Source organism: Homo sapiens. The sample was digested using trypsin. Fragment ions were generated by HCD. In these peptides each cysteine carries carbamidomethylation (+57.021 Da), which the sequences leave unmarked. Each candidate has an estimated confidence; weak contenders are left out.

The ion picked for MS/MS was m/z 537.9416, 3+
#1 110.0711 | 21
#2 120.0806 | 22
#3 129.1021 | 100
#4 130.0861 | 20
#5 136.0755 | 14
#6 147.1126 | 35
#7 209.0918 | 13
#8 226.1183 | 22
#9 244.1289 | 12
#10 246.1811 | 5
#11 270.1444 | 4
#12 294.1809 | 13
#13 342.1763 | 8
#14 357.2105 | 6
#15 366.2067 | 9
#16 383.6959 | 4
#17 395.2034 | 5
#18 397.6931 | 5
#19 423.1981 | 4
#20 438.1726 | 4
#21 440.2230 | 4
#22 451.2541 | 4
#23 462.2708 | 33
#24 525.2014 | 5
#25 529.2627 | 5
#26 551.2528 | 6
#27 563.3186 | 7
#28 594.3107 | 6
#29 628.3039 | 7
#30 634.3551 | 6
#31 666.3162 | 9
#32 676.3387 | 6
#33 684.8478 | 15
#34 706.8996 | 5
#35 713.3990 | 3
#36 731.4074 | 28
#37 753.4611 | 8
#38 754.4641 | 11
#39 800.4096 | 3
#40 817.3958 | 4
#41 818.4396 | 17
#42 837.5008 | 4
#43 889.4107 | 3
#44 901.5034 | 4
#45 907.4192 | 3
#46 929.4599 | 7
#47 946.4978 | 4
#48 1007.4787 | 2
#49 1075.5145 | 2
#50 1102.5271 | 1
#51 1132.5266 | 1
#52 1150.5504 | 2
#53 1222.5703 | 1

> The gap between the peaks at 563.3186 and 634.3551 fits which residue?
The residue mass of alanine (A) is 71.0371, which matches the gap of 71.0365.

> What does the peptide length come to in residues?
Length: 15 residues.

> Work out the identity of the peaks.
y_1 +K (147.1126); y_2 +F (294.1809); y_4 +PA (462.2708); y_5 +T (563.3186); y_6 +A (634.3551); y_7 +P (731.4074); y_7^2 (366.2067); y_8 +S (818.4396); y_9 +Q (946.4978); y_12^2 +GDH (628.3039); y_13^2 +L (684.8478); b_2 +DK (244.1289); b_3 +L (357.2105); b_5 +GD (529.2627); b_6 +H (666.3162); b_7^2 +Q (397.6931); b_11 (1150.5504); y_1-18 (129.1021); y_1-17 (130.0861); y_7-18 (713.3990); y_13-17^2 (676.3387); b_2-18 (226.1183); b_11-18 (1132.5266); internal PAT (270.1444); internal LGDH (423.1981); internal GDHQ (438.1726); Imm-H (110.0711); Imm-F (120.0806)

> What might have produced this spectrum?
DKLGDHQSPATPAFK (confidence 99%)

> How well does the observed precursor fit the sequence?
The theoretical m/z is 537.9424, which gives an error of -1.4 ppm.

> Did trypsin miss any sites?
The missed-cleavage count is 1, with no cut after K2.

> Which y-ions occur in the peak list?
y1, y2, y4, y5, y6, y7, y8, y9, y12 and y13.